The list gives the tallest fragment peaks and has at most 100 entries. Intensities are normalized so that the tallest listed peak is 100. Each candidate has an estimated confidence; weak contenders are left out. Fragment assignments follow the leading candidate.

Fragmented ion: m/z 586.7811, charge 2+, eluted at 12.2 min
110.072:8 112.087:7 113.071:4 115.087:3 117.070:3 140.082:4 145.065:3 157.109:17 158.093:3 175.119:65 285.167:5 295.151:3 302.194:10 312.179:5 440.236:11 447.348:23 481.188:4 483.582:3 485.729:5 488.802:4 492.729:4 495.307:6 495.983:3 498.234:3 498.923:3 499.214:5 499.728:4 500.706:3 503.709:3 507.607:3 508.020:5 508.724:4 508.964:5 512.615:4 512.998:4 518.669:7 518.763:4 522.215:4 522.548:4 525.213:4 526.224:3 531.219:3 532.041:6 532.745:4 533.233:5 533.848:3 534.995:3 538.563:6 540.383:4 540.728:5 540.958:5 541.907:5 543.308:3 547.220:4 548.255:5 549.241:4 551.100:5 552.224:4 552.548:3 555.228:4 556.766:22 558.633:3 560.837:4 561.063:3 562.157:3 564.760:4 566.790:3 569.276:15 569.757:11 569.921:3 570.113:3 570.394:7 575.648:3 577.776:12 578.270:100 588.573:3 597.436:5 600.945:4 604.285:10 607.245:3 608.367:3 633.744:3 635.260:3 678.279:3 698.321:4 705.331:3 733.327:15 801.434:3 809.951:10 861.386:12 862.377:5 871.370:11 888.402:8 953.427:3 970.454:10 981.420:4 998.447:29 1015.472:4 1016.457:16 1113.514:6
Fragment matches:
mz,ion
175.119,y1
312.179,y2
440.236,y3
569.276,y4
698.321,y5
888.402,y6
1016.457,y7
285.167,b2
604.285,b4
733.327,b5
861.386,b6
998.447,b7
499.728,b7^2
157.109,y1-H2O
158.093,y1-NH3
295.151,y2-NH3
871.370,y6-NH3
981.420,b7-NH3
705.331,a5
970.454,a7
577.776,prec-H2O^2
578.270,prec-NH3^2
110.072,immonium H
112.087,immonium R-NH3
Best candidate: RQW[Trp->Kynurenin]EEQHR
Probability: 90%
Runners-up: n/a
Molecular formula: C48H73N19O16
Calculated mass: 1171.5483 Da
Bonds covered: 7 of 7
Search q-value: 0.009
Source protein: E3 ubiquitin-protein ligase RNF31 (RNF31, Q96EP0)
Protein positions: 830-837
Taxon: Homo sapiens
Order taken from the database: none

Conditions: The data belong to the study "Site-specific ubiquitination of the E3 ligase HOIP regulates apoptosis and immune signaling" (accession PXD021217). This one is from Homo sapiens. Recorded for this sample: strain: HEK293T; material: cells; extract: GST-linear TUBE pulldown, in-gel tryptic digest. Protease: trypsin. The spectra come from Q Exactive, and fragmentation was by HCD.